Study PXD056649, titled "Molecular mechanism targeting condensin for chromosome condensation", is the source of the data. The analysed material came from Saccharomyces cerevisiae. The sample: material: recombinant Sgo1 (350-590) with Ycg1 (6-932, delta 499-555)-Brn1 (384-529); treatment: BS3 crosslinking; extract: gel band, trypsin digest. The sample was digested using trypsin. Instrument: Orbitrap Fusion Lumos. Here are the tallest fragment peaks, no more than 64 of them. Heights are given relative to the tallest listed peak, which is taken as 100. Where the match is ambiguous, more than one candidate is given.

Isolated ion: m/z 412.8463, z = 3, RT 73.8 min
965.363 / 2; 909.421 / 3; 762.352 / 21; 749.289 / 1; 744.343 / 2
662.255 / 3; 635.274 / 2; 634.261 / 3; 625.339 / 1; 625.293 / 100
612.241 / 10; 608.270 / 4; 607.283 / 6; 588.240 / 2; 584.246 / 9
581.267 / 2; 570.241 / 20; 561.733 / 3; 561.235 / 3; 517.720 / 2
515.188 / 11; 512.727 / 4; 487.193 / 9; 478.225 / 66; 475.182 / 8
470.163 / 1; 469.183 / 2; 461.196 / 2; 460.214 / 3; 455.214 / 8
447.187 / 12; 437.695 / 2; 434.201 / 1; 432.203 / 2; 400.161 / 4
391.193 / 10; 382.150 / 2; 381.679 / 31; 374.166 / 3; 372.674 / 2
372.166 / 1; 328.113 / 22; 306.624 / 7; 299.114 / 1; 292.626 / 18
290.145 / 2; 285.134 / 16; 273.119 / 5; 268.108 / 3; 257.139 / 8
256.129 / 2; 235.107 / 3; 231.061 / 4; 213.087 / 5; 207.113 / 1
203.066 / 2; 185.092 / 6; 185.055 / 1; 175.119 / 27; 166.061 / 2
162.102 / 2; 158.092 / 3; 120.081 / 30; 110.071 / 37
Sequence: PDDFHFSTDR
Match confidence: secure
Modified residues: none; Elemental formula: C54H73N15O19; Precursor mass error: -2.9 ppm; Matched intensity: 89%; Backbone bonds with an ion: 9 of 9; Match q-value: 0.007; From protein: Condensin complex subunit 2 (BRN1, P38170); Residues: 499-508; Precursor neutral mass: 1235.517 Da; Cleavage: one end was not made by the enzyme
Interpreted peaks:
| m/z | ion |
|---|---|
| 110.071 | imm. H |
| 120.081 | imm. F |
| 158.092 | y1-NH3 |
| 175.119 | y1 |
| 185.092 | a2 |
| 203.066 | int DD-CO |
| 207.113 | int FS-CO |
| 213.087 | b2 |
| 231.061 | int DD |
| 235.107 | int FS |
| 257.139 | int FH-CO |
| 273.119 | y2-NH3 |
| 285.134 | int FH |
| 290.145 | y2 |
| 306.624 | b5(2+) |
| 328.113 | b3 |
| 372.166 | int HFS |
| 372.674 | y6-H2O(2+) |
| 374.166 | y3-NH3 |
| 381.679 | y6(2+) |
| 391.193 | y3 |
| 400.161 | int DFH |
| 432.203 | int FHF |
| 447.187 | a4 |
| 455.214 | y7(2+) |
| 460.214 | y4-H2O |
| 461.196 | y4-NH3 |
| 475.182 | b4 |
| 478.225 | y4 |
| 512.727 | y8(2+) |
| 515.188 | int DDFH |
| 561.235 | y9-H2O(2+) |
| 561.733 | y9-NH3(2+) |
| 570.241 | y9(2+) |
| 584.246 | a5 |
| 607.283 | y5-H2O |
| 608.270 | y5-NH3 |
| 612.241 | b5 |
| 625.293 | y5 |
| 744.343 | y6-H2O |
| 762.352 | y6 |
| 909.421 | y7 |